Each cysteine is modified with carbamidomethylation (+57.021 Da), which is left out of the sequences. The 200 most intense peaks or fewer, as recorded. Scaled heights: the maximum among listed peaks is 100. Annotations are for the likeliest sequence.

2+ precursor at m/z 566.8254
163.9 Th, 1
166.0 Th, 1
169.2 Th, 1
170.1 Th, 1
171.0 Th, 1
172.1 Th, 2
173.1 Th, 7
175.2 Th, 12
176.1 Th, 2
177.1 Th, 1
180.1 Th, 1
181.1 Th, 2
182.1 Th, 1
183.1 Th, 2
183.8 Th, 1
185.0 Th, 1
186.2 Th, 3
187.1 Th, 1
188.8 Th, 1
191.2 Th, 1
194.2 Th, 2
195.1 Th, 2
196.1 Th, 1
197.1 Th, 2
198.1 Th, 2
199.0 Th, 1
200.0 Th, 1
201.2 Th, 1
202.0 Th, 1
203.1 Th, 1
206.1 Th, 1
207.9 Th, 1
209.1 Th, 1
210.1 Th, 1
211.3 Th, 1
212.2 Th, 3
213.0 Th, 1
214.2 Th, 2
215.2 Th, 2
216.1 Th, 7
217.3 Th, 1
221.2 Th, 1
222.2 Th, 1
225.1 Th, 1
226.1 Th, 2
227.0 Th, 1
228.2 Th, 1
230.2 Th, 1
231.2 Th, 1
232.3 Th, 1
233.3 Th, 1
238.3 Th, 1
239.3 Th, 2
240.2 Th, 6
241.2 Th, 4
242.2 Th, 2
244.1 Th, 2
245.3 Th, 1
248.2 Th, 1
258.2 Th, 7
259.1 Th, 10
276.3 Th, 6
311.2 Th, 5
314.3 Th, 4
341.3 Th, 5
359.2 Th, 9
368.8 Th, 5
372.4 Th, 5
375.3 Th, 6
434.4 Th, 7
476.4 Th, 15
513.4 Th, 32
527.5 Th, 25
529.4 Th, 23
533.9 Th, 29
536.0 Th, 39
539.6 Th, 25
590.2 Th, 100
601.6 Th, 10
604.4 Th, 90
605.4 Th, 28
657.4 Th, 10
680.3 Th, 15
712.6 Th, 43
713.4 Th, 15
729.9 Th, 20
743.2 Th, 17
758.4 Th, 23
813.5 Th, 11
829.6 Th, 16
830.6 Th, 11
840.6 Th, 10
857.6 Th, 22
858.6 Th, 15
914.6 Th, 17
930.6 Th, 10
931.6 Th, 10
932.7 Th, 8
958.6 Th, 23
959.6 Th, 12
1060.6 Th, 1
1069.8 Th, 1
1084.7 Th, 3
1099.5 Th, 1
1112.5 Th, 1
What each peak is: 175.2 [y1], 276.3 [y2], 375.3 [y3], 476.4 [y4], 604.4 [y6], 359.2 [b4], 529.4 [b5], 657.4 [b7], 758.4 [b8], 857.6 [b9], 958.6 [b10], 259.1 [y2-NH3], 240.2 [b3-H2O], 341.3 [b4-H2O], 840.6 [b9-NH3], 829.6 [a9], 930.6 [a10], 605.4 [y6 M+1], 858.6 [b9 M+1], 959.6 [b10 M+1]
Putative peptide: GSITR(me)GATVTR
ID confidence: good
Competing matches: none close
Calculated monoisotopic mass: 1131.6360 Da | Mass error: +0.2 ppm | Intensity explained: 40% | Protein: KH domain-containing, RNA-binding, signal transduction-associated protein 1 (Khdrbs1, Q60749) | Residues: 321-331 | Precursor neutral mass: 1131.636 Da

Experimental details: organism=Mus musculus. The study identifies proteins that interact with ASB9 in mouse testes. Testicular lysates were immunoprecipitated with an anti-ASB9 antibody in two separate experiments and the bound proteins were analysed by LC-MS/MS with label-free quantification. Conditions of this sample: material: testis lysate; treatment: immunoprecipitation with anti-ASB9 antibody; extract: ASB9 immunoprecipitate, in-gel digest. Proteins were proteolysed with trypsin. The data come from LTQ Orbitrap Velos. MS2 resolution: low (0.5 m/z tolerance).